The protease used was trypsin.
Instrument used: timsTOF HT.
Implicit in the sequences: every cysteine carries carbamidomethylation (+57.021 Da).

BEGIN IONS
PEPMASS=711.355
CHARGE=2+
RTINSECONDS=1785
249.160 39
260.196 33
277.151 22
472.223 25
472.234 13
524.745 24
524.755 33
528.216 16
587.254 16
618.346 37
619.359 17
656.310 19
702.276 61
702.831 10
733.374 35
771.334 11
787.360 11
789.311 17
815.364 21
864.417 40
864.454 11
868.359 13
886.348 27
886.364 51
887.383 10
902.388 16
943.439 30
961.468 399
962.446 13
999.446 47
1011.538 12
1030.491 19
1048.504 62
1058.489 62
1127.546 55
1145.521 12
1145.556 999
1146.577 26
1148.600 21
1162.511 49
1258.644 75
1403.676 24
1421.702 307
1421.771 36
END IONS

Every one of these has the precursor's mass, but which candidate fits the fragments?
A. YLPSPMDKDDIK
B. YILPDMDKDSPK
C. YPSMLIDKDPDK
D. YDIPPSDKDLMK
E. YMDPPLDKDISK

A fits best.

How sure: 99%
Peaks accounted for: [(260.20, "y2+"), (618.35, "y5+"), (733.37, "y6+"), (864.42, "y7+"), (961.47, "y8+"), (1048.50, "y9+"), (524.76, "y9++"), (1145.56, "y10+"), (1258.64, "y11+"), (277.15, "b2+"), (1162.51, "b10+"), (472.23, "y4-H2O+"), (1030.49, "y9-H2O+"), (1127.55, "y10-H2O+"), (249.16, "a2+"), (702.83, "parent-NH3++"), (1421.70, "parent+"), (472.22, "PMDK internal"), (528.22, "PSPMD internal"), (587.25, "PMDKD internal"), (656.31, "PSPMDK internal"), (702.28, "PMDKDD internal")]